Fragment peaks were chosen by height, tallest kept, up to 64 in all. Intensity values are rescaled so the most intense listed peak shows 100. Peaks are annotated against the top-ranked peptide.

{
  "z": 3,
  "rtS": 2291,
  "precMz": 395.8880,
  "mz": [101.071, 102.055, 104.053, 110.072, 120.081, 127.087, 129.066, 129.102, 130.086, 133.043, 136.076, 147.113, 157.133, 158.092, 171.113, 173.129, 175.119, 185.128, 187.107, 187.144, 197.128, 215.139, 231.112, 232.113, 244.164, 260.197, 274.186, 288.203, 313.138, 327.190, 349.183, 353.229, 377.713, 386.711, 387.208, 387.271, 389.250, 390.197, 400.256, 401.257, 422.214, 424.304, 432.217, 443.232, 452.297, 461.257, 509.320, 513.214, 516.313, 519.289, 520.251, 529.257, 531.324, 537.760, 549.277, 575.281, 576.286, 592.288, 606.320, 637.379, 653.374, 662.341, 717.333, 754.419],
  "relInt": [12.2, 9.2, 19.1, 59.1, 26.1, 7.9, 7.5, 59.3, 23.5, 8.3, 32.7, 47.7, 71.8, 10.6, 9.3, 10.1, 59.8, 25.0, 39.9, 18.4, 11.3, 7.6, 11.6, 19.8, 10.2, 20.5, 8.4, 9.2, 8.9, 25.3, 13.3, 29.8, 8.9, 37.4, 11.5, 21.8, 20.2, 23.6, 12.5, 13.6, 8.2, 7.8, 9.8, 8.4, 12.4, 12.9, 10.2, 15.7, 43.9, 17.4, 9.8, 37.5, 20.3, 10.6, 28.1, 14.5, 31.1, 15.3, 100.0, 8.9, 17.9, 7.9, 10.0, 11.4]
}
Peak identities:
m/z 175.119: y1
m/z 288.203: y2
m/z 389.250: y3
m/z 549.277: y4
m/z 353.229: b3
m/z 452.297: b4
m/z 509.320: b5
m/z 637.379: b6
m/z 158.092: y1-NH3
m/z 717.333: y6-NH3
m/z 390.197: b7-H2O^2
m/z 424.304: a4
m/z 101.071: immonium Q
m/z 133.043: immonium C(cam)
Rank 1: RPVVGQC[Carbamidomethyl]TIR - very strong, 99%
PTMs: carbamidomethylation on C7
Elemental formula: C49H88N18O14S
Calculated mass: 1184.6448 Da
Mass error: -2.2 ppm
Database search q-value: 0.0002
Protein match: Dysferlin (Dysf, Q9ESD7)
Taxon: Mus musculus
Order not fixed by the main ion series: R1-V3
Likely co-fragmented peptide: KGDMTHELVR (3+), giving y2 274.186, y3 387.271, y4 516.313, y5 653.374, y6 754.419

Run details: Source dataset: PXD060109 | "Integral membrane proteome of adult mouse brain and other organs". Taxon: Mus musculus. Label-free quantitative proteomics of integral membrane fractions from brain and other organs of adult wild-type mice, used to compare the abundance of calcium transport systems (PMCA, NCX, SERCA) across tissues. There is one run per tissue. Experimental condition: genotype: wild type; material: lung; extract: integral membrane fraction (carbonate-extracted); time: adult. Enzymatic digestion was performed using trypsin.